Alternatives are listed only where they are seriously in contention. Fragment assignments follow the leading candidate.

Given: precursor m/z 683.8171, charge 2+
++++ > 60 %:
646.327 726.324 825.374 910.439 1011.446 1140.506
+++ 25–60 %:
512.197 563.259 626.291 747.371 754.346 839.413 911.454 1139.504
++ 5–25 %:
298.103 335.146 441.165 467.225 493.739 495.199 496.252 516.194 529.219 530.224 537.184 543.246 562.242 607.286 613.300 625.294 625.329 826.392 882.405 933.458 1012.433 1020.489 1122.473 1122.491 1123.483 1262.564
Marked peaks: 496.252: y3, 516.194: internal-E[Carbamidomethyl]AEE, 607.286: y4-18, 613.300: b5, 625.294: y4, 754.346: y5, 825.374: y6, 1011.446: y7, 1122.473: y8-17, 1123.483: y8-17 isotope, 1139.504: y8
Candidate: NLQE[Carbamidomethyl]AEEWYK
Estimated confidence: likely, 70%
Next best: -
Neutral mass: 1365.620 Da

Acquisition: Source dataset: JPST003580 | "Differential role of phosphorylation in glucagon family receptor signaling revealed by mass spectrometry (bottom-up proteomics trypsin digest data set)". The sample originates from Homo sapiens. The sample: strain: FreeStyle 293-F; material: cells; treatment: glucagon (1-29); dose: 1 µM; time: 10 min. Proteins were cut into peptides with trypsin.